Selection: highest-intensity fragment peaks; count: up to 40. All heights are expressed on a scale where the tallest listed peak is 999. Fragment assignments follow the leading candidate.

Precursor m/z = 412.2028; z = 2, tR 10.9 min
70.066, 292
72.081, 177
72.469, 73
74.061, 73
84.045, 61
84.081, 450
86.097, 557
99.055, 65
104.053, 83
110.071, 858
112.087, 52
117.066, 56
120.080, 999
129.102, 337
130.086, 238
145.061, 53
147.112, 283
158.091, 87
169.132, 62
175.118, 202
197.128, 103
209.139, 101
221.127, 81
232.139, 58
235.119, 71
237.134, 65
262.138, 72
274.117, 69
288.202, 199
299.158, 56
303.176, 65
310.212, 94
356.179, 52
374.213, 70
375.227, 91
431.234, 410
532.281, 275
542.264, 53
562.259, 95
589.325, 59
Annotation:
- 74.061: T immonium
- 112.087: R-NH3 immonium
- 117.066: a2
- 120.080: F immonium
- 145.061: b2
- 158.091: y1-NH3
- 175.118: y1
- 232.139: y2
- 274.117: b3-H2O
- 303.176: y3
- 374.213: y4
- 431.234: y5
- 532.281: y6
Best match: GSFTGAAGR (99%)
Backbone bonds with an ion: 7 of 8
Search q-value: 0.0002
Residues the ladder does not order: G1-S2

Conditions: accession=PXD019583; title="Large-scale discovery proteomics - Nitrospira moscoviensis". Sample organism: Nitrospira moscoviensis. Conditions of this sample: run type: fraction series; strain: M-1; genome: NZ_CP011801.1; material: cells; medium: NOB mineral salts medium with nitrite; setting: membrane bioreactor, steady state; extract: soluble protein fraction, high pH reversed-phase fractionated; fraction: high pH fraction 2. Proteolysis: trypsin. The experiment used Q Exactive as its mass spectrometer.